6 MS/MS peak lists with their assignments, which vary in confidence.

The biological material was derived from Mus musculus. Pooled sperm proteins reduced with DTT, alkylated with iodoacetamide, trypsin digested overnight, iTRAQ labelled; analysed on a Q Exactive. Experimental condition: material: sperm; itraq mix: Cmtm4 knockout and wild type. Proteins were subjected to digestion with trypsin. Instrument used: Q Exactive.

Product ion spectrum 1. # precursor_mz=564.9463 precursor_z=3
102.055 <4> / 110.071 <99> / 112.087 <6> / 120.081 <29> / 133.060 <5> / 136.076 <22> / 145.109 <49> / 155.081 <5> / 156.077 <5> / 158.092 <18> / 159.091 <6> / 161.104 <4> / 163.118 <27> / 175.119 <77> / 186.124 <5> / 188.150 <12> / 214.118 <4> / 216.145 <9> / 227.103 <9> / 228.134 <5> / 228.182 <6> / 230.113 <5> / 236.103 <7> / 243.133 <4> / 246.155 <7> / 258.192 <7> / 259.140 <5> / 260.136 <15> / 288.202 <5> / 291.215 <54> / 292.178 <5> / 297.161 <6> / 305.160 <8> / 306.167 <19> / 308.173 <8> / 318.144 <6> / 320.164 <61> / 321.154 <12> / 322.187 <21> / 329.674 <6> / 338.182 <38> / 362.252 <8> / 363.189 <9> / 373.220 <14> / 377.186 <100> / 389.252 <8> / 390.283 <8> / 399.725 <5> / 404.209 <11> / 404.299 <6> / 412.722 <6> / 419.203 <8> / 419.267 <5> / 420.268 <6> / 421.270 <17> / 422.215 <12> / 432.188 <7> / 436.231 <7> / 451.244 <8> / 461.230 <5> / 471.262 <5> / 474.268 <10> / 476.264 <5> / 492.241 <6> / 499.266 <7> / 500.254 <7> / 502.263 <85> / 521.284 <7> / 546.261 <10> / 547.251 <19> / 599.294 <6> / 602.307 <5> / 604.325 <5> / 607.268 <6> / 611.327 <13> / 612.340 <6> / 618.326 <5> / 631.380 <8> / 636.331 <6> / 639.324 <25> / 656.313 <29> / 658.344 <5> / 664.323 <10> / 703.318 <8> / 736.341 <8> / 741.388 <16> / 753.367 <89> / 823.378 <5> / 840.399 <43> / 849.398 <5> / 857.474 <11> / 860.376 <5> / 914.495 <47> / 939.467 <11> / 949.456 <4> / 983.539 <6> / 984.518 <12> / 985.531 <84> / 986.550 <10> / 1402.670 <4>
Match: [iTRAQ4plex]-DLEHNVSPGYNFR at M+1 (prob. 0.99)
Mods: an iTRAQ 4-plex tag on the N-terminus; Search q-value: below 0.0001; Source protein: P2X purinoceptor 4 (P2rx4, Q9JJX6)
Peaks accounted for:
* 102.055 = immonium E
* 110.071 = immonium H
* 112.087 = immonium R-NH3
* 120.081 = immonium F
* 136.076 = immonium Y
* 145.109 = whole tag
* 155.081 = int(PG)
* 158.092 = y1-NH3
* 175.119 = y1
* 186.124 = int(NV-CO)
* 214.118 = int(NV)
* 243.133 = int(LE)
* 260.136 = b1
* 305.160 = y2-NH3
* 318.144 = int(PGY)
* 320.164 = b4^2
* 322.187 = y2
* 373.220 = b2
* 377.186 = b5^2
* 419.203 = y3-NH3
* 432.188 = int(PGYN)
* 436.231 = y3
* 461.230 = b7-H2O^2
* 474.268 = a3
* 502.263 = b3
* 599.294 = y4
* 611.327 = a4
* 639.324 = b4
* 656.313 = y5
* 736.341 = b5-NH3
* 753.367 = b5
* 823.378 = y7-NH3
* 840.399 = y7
* 939.467 = b7

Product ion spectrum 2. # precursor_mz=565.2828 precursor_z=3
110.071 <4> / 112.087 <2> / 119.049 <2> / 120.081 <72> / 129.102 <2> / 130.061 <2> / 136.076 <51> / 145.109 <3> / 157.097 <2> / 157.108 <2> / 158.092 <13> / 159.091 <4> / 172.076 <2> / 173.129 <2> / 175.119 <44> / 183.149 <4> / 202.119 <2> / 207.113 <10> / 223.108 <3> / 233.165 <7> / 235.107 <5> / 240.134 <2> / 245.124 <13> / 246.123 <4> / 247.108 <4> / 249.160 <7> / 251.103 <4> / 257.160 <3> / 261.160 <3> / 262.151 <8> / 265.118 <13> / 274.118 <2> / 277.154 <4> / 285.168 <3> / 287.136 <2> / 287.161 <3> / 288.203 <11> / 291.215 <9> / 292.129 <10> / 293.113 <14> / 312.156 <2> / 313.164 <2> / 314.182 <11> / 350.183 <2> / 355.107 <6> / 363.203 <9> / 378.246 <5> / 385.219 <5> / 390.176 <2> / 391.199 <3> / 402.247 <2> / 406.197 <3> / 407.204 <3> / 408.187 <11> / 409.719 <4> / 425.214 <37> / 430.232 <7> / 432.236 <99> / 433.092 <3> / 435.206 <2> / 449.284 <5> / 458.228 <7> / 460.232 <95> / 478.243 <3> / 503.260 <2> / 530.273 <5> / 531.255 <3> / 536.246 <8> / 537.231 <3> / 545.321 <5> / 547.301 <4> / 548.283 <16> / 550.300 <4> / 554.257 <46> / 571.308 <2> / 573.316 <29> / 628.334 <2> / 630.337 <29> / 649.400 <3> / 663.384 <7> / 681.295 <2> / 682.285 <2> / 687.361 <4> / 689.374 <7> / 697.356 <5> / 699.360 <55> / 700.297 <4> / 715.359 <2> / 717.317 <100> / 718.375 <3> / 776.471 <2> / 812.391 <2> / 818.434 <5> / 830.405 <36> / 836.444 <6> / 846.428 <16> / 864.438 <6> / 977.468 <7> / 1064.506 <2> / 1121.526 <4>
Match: [iTRAQ4plex]-D[Dehydrated]AFLGSFLYEYSR (prob. 0.85)
Mods: an iTRAQ 4-plex tag on the N-terminus and dehydration on D1; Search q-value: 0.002; Source protein: Albumin (ALB, P02769)
Peaks accounted for:
* 112.087 = immonium R-NH3
* 120.081 = immonium F
* 136.076 = immonium Y
* 145.109 = whole tag
* 157.108 = y1-H2O
* 158.092 = y1-NH3
* 175.119 = y1
* 207.113 = int(SF-CO)
* 223.108 = int(YS-CO)
* 233.165 = int(FL-CO)
* 235.107 = int(SF)
* 245.124 = y2-NH3
* 249.160 = int(LY-CO)
* 251.103 = int(YS)
* 261.160 = int(FL)
* 262.151 = y2
* 265.118 = int(YE-CO)
* 274.118 = int(GSF-H2O)
* 277.154 = int(LY)
* 285.168 = a2
* 292.129 = int(GSF)
* 293.113 = int(YE)
* 313.164 = b2
* 406.197 = int(LYE)
* 407.204 = y3-H2O
* 408.187 = y3-NH3
* 425.214 = y3
* 432.236 = a3
* 460.232 = b3
* 536.246 = y4-H2O
* 537.231 = y4-NH3
* 545.321 = a4
* 554.257 = y4
* 573.316 = b4
* 630.337 = b5
* 699.360 = b6-H2O
* 700.297 = y5-NH3
* 717.317 = y5
* 812.391 = y6-H2O
* 830.405 = y6
* 836.444 = a7
* 846.428 = b7-H2O
* 864.438 = b7
* 977.468 = y7
* 1064.506 = y8
* 1121.526 = y9

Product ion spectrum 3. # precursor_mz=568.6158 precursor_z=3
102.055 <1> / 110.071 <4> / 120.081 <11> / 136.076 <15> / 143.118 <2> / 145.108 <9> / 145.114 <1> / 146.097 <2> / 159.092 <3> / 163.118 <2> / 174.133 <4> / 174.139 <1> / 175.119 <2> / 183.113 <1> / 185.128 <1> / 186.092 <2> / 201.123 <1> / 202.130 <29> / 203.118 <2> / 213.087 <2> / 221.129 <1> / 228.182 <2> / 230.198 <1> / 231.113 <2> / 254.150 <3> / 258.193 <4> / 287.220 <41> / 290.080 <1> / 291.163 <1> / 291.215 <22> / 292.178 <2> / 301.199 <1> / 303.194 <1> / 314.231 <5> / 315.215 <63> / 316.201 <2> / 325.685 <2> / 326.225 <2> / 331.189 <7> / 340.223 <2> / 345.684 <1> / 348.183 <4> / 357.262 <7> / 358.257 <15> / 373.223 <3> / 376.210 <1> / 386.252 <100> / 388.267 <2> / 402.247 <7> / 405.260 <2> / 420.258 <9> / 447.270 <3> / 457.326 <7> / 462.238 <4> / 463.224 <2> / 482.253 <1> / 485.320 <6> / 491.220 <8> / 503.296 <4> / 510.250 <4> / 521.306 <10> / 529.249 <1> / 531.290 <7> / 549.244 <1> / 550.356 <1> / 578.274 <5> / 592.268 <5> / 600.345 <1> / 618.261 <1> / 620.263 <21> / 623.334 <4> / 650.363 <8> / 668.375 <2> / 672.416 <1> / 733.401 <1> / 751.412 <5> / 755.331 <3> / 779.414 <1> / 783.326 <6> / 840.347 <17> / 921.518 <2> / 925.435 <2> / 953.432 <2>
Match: unassigned

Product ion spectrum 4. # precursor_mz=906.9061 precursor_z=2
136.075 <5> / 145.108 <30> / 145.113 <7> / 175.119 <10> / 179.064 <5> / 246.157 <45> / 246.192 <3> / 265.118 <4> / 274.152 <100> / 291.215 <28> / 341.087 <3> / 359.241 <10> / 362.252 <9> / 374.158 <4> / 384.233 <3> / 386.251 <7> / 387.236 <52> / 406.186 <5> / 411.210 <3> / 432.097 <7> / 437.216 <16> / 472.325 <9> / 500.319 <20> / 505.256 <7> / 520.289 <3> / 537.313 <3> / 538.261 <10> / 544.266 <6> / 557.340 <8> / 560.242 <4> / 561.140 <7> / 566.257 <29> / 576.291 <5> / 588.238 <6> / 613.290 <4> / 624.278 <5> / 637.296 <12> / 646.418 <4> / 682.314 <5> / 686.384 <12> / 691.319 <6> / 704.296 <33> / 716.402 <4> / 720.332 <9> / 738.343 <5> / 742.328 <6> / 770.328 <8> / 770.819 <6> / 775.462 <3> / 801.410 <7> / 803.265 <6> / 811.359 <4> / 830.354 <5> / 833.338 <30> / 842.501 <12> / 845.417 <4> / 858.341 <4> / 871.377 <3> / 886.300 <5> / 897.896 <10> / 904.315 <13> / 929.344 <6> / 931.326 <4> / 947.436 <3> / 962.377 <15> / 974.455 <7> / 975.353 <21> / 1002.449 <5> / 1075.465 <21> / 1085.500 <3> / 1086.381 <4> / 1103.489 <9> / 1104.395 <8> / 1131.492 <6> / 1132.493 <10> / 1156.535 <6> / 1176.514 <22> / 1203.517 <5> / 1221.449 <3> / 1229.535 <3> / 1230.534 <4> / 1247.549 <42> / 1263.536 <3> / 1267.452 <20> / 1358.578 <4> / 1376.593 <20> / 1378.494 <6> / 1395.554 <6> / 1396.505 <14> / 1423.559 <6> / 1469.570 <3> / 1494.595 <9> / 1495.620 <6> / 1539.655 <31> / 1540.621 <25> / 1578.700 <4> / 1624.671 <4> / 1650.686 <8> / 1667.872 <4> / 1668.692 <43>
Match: [iTRAQ4plex]-EYEATLEEC[Carbamidomethyl]C[Carbamidomethyl]AK[iTRAQ4plex] with a sodium ion in place of a proton (+21.982 Da) (unlocalised) (prob. 0.90)
Source protein: Albumin (ALB, P02769)
Peaks accounted for:
* 136.075 = immonium Y
* 145.108 = whole tag
* 246.157 = a1
* 265.118 = int(LE[Cation:Na])
* 274.152 = b1
* 291.215 = y1
* 362.252 = y2
* 437.216 = b2
* 505.256 = y3-NH3
* 538.261 = a3
* 566.257 = b3
* 624.278 = y9^2
* 637.296 = b4
* 682.314 = y4
* 720.332 = b5-H2O
* 738.343 = b5
* 770.328 = y11^2
* 811.359 = y5
* 897.896 = precursor-H2O^2
* 962.377 = y6
* 974.455 = a7
* 1002.449 = b7
* 1075.465 = y7
* 1131.492 = b8
* 1176.514 = y8
* 1229.535 = y9-H2O
* 1230.534 = y9-NH3
* 1247.549 = y9
* 1358.578 = y10-H2O
* 1376.593 = y10
* 1539.655 = y11

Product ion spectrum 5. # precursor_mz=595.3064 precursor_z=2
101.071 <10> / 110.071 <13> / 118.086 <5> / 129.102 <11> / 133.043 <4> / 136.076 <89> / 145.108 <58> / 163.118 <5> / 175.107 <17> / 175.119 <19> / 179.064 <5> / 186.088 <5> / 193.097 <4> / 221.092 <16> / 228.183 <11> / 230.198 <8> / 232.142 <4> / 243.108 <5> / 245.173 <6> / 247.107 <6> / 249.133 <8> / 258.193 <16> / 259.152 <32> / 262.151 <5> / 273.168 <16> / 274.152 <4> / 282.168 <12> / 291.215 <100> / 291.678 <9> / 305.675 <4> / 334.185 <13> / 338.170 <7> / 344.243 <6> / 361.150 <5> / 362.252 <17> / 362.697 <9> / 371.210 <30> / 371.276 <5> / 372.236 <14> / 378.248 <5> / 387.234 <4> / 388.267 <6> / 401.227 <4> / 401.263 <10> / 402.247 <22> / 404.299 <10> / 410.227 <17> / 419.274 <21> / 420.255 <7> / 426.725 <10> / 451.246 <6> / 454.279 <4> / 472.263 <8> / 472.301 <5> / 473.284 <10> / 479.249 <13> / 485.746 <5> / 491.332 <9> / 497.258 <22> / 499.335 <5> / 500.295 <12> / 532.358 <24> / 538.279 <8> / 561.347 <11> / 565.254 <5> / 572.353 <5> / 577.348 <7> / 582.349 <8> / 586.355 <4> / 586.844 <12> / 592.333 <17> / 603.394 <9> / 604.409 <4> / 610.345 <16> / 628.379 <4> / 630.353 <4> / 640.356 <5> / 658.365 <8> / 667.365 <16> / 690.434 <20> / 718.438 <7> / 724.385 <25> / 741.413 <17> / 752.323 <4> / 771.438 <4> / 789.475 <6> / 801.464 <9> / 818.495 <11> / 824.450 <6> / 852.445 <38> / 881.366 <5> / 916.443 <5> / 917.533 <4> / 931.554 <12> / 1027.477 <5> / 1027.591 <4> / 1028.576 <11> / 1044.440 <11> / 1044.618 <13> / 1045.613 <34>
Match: [iTRAQ4plex]-HQSLGGQYGV (prob. 0.99)
Mods: an iTRAQ 4-plex tag on the N-terminus; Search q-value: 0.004; Source protein: Protein disulfide-isomerase A6 (Pdia6, Q922R8)
Peaks accounted for:
* 101.071 = immonium Q
* 110.071 = immonium H
* 118.086 = y1
* 136.076 = immonium Y
* 145.108 = whole tag
* 175.107 = y2
* 243.108 = int(GGQ)
* 282.168 = b1
* 334.185 = b5^2
* 338.170 = y3
* 362.697 = b6^2
* 410.227 = b2
* 426.725 = b7^2
* 479.249 = b3-H2O
* 497.258 = b3
* 582.349 = a4
* 592.333 = b4-H2O
* 610.345 = b4
* 667.365 = b5
* 724.385 = b6
* 824.450 = a7
* 852.445 = b7

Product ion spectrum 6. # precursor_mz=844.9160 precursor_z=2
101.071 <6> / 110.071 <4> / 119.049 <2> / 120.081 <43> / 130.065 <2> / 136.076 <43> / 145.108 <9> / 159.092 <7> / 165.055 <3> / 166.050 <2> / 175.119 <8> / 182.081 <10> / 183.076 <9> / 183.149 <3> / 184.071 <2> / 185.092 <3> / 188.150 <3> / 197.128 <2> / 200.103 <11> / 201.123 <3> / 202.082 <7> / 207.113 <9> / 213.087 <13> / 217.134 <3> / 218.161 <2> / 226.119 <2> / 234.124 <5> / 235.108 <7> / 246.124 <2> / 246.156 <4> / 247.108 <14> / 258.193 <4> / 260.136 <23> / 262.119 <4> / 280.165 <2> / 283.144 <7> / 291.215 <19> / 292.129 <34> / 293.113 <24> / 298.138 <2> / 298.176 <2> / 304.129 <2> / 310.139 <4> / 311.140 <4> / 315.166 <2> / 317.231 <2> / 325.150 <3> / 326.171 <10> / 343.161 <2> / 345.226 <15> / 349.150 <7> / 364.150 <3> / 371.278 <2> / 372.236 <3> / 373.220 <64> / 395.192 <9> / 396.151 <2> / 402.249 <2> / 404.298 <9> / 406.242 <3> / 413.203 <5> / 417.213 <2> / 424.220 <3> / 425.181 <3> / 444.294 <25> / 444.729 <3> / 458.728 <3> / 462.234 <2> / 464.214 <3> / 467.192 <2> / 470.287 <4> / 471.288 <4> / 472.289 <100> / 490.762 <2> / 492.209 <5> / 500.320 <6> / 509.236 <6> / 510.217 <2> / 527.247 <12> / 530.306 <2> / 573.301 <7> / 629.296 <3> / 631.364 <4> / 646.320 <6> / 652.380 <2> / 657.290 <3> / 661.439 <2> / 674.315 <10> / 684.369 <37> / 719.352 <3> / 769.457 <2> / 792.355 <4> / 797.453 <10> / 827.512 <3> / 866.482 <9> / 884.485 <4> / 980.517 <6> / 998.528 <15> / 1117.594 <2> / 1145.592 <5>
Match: [iTRAQ4plex]-DLVPDLSNFYAQY (prob. 0.99)
Mods: an iTRAQ 4-plex tag on the N-terminus; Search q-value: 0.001; Source protein: Succinate dehydrogenase [ubiquinone] iron-sulfur subunit, mitochondrial (Sdhb, Q9CQA3)
Peaks accounted for:
* 101.071 = immonium Q
* 120.081 = immonium F
* 136.076 = immonium Y
* 145.108 = whole tag
* 182.081 = y1
* 184.071 = int(SN-H2O)
* 185.092 = int(PD-CO)
* 197.128 = int(VP)
* 200.103 = int(AQ)
* 201.123 = int(LS)
* 202.082 = int(SN)
* 207.113 = int(YA-CO)
* 213.087 = int(PD)
* 234.124 = int(NF-CO)
* 235.108 = int(YA)
* 260.136 = b1
* 262.119 = int(NF)
* 283.144 = int(FY-CO)
* 292.129 = y2-H2O
* 293.113 = y2-NH3
* 310.139 = y2
* 311.140 = int(FY)
* 315.166 = int(LSN)
* 326.171 = int(PDL)
* 345.226 = a2
* 349.150 = int(SNF)
* 364.150 = y3-NH3
* 373.220 = b2
* 413.203 = int(PDLS)
* 425.181 = int(NFY)
* 444.294 = a3
* 462.234 = int(LSNF)
* 472.289 = b3
* 527.247 = int(PDLSN)
* 674.315 = int(PDLSNF)
* 684.369 = b5
* 769.457 = a6
* 797.453 = b6
* 866.482 = b7-H2O
* 884.485 = b7
* 980.517 = b8-H2O
* 998.528 = b8
* 1117.594 = a9
* 1145.592 = b9